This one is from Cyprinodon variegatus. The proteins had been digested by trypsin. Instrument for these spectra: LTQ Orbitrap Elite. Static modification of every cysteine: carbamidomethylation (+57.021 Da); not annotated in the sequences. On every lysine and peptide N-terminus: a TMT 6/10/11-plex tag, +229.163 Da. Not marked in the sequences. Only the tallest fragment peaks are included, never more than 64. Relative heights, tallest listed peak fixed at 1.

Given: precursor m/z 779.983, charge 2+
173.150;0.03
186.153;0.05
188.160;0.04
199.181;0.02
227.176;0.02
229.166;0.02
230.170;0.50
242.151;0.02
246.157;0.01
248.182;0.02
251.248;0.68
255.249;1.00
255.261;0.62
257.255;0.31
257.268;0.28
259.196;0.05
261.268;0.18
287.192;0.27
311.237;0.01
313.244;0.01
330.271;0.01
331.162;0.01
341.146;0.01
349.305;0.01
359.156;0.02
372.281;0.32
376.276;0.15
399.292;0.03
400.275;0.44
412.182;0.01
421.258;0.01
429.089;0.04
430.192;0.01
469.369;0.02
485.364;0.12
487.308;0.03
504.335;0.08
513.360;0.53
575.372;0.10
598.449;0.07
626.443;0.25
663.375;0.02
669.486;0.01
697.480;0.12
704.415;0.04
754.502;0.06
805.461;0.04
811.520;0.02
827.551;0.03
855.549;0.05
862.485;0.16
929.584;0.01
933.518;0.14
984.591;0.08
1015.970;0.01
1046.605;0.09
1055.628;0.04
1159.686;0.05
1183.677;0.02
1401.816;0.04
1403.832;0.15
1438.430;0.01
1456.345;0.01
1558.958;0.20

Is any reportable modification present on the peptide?
Negative.

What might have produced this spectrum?
GILIAGTEAQK - 99%

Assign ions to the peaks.
m/z 376.28: y1
m/z 504.34: y2
m/z 575.37: y3
m/z 704.42: y4
m/z 805.46: y5
m/z 862.49: y6
m/z 933.52: y7
m/z 1046.61: y8
m/z 1159.69: y9
m/z 287.19: b1
m/z 400.28: b2
m/z 513.36: b3
m/z 626.44: b4
m/z 697.48: b5
m/z 754.50: b6
m/z 855.55: b7
m/z 984.59: b8
m/z 1055.63: b9
m/z 1183.68: b10
m/z 487.31: y2-NH3
m/z 259.20: a1
m/z 372.28: a2
m/z 485.36: a3
m/z 598.45: a4
m/z 669.49: a5
m/z 827.55: a7
m/z 1558.96: prec
m/z 199.18: internal IL-CO
m/z 227.18: internal IL
m/z 242.15: internal IAG
m/z 359.16: internal AGTE
m/z 430.19: internal TEAQ
m/z 230.17: cleaved tag

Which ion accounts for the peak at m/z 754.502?
m/z 754.502 is identified as b6, representing the first 6 residues (GILIAG), charge 1+.

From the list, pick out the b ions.
b1, b2, b3, b4, b5, b6, b7, b8, b9 and b10.

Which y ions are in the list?
y1, y2, y3, y4, y5, y6, y7, y8 and y9.